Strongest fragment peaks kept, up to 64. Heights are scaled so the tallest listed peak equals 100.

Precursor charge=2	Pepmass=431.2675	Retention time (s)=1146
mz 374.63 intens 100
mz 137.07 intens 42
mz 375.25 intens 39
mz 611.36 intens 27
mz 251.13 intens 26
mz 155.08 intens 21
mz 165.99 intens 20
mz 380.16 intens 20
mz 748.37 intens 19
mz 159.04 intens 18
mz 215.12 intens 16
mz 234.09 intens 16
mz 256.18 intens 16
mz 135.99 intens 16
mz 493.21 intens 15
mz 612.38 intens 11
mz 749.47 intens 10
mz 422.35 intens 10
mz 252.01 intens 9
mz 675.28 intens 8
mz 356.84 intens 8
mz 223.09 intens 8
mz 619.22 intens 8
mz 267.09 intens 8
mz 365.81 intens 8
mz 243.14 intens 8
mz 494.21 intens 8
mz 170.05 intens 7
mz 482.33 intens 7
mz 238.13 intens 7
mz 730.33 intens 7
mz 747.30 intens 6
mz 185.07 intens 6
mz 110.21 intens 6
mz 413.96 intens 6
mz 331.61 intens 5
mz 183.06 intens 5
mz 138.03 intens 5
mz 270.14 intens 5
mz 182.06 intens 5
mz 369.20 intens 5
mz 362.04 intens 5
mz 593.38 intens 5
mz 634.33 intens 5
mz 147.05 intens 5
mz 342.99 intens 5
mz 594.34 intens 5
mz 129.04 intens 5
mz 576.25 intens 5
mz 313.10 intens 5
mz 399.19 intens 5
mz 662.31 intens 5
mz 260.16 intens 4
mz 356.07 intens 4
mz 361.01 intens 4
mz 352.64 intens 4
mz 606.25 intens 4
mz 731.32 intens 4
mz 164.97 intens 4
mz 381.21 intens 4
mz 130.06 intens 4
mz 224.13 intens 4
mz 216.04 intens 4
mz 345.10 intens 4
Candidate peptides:
* IHELLTK[+8.0142]: secure
Modified residues: a heavy SILAC label on K7
Elemental formula: C33[13C]6H68N8[15N]2O11
Share of listed intensity explained: 54%
Backbone bonds with an ion: 6 of 6
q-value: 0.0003
Protein match: Fumarate hydratase, mitochondrial (FUM1, P08417)
Residues: 423-429
Neutral mass: 860.520 Da
Order taken from the database: none
Peaks accounted for: 155.08 -> y1, 256.18 -> y2, 369.20 -> y3, 482.33 -> y4, 611.36 -> y5, 748.37 -> y6, 374.63 -> y6^2+, 251.13 -> b2, 380.16 -> b3, 493.21 -> b4, 606.25 -> b5, 137.07 -> y1-H2O, 238.13 -> y2-H2O, 593.38 -> y5-H2O, 730.33 -> y6-H2O, 234.09 -> b2-NH3, 223.09 -> a2, 422.35 -> p-H2O^2+, 381.21 -> b3 isotope, 612.38 -> y5 isotope, 749.47 -> y6 isotope

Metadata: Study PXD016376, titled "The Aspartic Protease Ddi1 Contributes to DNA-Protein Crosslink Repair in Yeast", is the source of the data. The sample originates from Saccharomyces cerevisiae. The study asks whether the conserved aspartic protease Ddi1 helps repair DNA-protein crosslinks in budding yeast. Chromatin from yeast lacking WSS1 and DDI1, complemented with either wild-type DDI1 or the protease-dead ddi1-D220A and treated with hydroxyurea, was compared by SILAC proteomics. Chromatin pellets in 8 M urea, reduced/alkylated, Benzonase plus LysC then trypsin digestion, C18 desalting; 50 cm C18 nano-LC (nLC1000) on Orbitrap Fusion, HCD/EThcD fragmentation, ion-trap MS/MS, SILAC quantification. Recorded for this sample: material: chromatin fraction. The enzyme used for digestion was trypsin. Tandem mass spectra were obtained on Orbitrap Fusion by means of HCD fragmentation. Fragment masses are of low resolution, good to about 0.5 m/z.